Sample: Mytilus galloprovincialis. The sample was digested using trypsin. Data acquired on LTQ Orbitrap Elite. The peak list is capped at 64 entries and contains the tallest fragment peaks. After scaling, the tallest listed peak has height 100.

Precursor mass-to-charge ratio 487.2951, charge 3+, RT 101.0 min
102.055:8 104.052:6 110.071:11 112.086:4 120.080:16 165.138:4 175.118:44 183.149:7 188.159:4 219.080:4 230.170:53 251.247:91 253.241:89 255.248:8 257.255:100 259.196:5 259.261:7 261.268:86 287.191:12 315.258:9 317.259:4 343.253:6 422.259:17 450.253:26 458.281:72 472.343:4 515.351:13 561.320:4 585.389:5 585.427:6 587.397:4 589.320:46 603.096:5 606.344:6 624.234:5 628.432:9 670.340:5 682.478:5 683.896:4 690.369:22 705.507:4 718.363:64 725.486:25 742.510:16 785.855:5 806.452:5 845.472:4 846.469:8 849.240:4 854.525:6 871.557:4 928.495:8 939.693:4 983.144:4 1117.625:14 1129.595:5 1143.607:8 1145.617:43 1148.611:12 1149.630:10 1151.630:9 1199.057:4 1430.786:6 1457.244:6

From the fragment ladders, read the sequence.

The neutral mass is 1458.863 Da for the 3+ precursor at m/z 487.2951.

y series, C-terminal end first, starting from the mass of water plus a proton (19.018):
y1 175.118: +156.100 = R
y? 742.510: +567.392 = a gap (residues unknown)
y? 871.557: +129.047 = E
y? 1117.625: +246.068 = a gap that could be D + M
Spacing between the final y ion and MH+: 342.25 = L/I with the terminal +229.16

b series (read from the N-terminus; start 1.007, a proton):
b1 343.253: +342.246 = L/I with the terminal +229.16
b2 458.281: +115.028 = D
b3 589.320: +131.039 = M
b4 718.363: +129.043 = E
b6 928.495: +210.132 = a gap that could be L/I + P
From the last b ion up to MH+ less water: 513.37 = a gap that could be K(+229.16) + R

Joining the ladders at b 928.495 and y 175.118: 357.27 = K(+229.16)

These steps get as far as (tmt)-LDME[gap 210.132]K(tmt)R, leaving the gaps open. I and L are not distinguished.

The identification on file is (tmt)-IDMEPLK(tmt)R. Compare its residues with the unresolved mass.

PL accounts for the 210.132 gap (calc. 210.137).
Its calculated mass is 1458.863 Da, and the precursor gives 1458.863.

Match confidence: firm, 99%
Fragment annotation: {"102.055": "imm E", "104.052": "imm M", "112.086": "imm R-NH3", "175.118": "y1", "230.170": "whole tag", "315.258": "a1", "343.253": "b1", "458.281": "b2", "515.351": "y2-NH3", "561.320": "a3", "589.320": "b3", "628.432": "y3-NH3", "690.369": "a4", "718.363": "b4", "725.486": "y4-NH3", "742.510": "y4", "854.525": "y5-NH3", "871.557": "y5", "928.495": "b6", "1117.625": "y7"}